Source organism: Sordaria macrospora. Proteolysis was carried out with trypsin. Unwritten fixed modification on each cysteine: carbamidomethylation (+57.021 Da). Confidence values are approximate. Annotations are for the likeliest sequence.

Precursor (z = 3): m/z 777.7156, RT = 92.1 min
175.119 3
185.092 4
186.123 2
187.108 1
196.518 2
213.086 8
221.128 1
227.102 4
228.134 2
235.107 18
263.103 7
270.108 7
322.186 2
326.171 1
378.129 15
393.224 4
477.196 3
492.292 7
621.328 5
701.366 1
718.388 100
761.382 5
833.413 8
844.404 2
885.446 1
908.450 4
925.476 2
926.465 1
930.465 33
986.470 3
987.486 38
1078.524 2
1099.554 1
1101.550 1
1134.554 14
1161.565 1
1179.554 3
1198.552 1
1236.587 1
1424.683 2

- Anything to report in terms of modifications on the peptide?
  Negative.

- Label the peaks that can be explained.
  y1 +R (175.119); y2 +F (322.186); y3 +A (393.224); y4 +V (492.292); y5 +E (621.328); y6 +P (718.388); y7 +D (833.413); y8 +P (930.465); y9 +G (987.486); y10 +F (1134.554); b2 +DF (263.103); b3 +D (378.129); b4 +V (477.196); b7 +GKV (761.382); b8 +F (908.450); y6-NH3 (701.366); y20-H2O²⁺ (1099.554); b10-H2O (1078.524); b11-H2O (1179.554); a2 (235.107); int(PD-CO) (185.092); int(GK) (186.123); int(PD) (213.086); int(PE) (227.102); int(GPD) (270.108); int(PEV) (326.171)

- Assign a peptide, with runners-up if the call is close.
  DFDVGKVFSTTFGPDPEVAFR, 0.99

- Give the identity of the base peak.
  That peak, m/z 718.388, is y6: the last 6 residues (PEVAFR), charge 1+.

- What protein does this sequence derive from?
  PWP1 protein (SMACR_04289, A0A8S9A4A9), residues 430 to 450.